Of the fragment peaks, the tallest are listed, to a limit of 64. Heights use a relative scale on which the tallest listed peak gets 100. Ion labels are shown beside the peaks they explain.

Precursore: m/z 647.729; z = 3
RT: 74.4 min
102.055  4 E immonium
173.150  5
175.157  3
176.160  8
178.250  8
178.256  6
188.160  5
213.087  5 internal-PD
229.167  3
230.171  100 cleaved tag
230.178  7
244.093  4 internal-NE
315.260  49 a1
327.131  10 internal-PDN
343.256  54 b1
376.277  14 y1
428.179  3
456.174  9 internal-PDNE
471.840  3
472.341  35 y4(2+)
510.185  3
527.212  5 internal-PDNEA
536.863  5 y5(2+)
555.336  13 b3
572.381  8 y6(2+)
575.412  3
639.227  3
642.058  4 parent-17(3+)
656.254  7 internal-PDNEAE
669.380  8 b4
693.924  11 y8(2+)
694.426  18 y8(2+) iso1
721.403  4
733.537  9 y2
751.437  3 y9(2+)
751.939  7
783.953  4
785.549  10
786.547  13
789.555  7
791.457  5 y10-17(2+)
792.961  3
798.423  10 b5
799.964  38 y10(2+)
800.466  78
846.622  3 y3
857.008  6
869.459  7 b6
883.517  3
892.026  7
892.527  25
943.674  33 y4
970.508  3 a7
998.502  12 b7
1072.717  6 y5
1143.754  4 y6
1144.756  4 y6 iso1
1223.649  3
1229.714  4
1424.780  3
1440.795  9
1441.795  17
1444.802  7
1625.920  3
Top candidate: [+229.1629]-IPDNEAEPIK[+229.1629]K[+229.1629] - 99%
Modified residues: a TMT 6/10/11-plex tag on the N-terminus, a TMT 6/10/11-plex tag on K10 and a TMT 6/10/11-plex tag on K11
Chemical formula: C79[13C]12H152N17[15N]3O25
Calculated monoisotopic mass: 1940.1551 Da
Intensity explained: 65%
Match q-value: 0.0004
Protein match: Chaperone protein DnaK (dnaK, B8FUN4)
Protein positions: 528-538
Observed mass: 1940.165 Da

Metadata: Sample source (organism): Desulfitobacterium hafniense DCB-2. Sample details: strain: DCB-2; material: cells; extract: OFF-Gel peptide fraction; fraction: 04. The peptides come from proteins digested with trypsin. MS instrument: Orbitrap Fusion Lumos | fragmentation: HCD.